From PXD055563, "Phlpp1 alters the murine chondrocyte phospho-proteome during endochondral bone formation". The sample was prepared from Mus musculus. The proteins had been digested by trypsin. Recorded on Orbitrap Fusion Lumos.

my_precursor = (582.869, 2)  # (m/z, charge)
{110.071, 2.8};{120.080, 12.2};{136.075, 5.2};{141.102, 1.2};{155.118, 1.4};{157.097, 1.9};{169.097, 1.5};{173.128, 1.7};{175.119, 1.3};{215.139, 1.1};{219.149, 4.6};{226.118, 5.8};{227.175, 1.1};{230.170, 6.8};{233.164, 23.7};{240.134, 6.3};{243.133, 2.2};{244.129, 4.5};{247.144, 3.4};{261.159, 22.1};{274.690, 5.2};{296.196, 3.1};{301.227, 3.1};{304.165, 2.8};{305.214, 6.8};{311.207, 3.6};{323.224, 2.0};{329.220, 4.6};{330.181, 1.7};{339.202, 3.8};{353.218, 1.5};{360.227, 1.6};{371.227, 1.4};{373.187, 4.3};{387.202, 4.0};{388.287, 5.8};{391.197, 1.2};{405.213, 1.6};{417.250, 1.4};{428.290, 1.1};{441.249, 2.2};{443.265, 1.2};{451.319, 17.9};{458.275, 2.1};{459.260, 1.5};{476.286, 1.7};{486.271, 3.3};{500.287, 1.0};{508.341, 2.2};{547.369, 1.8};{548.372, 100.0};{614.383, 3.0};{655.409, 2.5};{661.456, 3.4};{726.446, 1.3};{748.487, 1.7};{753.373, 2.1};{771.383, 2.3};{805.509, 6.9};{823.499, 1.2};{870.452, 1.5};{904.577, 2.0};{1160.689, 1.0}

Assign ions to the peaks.
548.37: y2
233.16: a2
261.16: b2
451.32: y1
120.08: imm F
805.51: y5
305.21: whole tag
226.12: int. VGS-H2O
219.15: int. FV-CO
244.13: int. VGS
661.46: y3
247.14: int. FV
486.27: b5-H2O
304.17: int. FVG
904.58: y6
157.10: int. VG
748.49: y4
360.23: b3
417.25: b4
391.20: int. FVGS

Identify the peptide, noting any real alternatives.
LFVGSIPK[+304.2071]
Certainty: 99%

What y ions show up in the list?
y1, y2, y3, y4, y5 and y6.

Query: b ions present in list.
b2, b3 and b4.

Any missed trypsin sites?
Zero missed sites.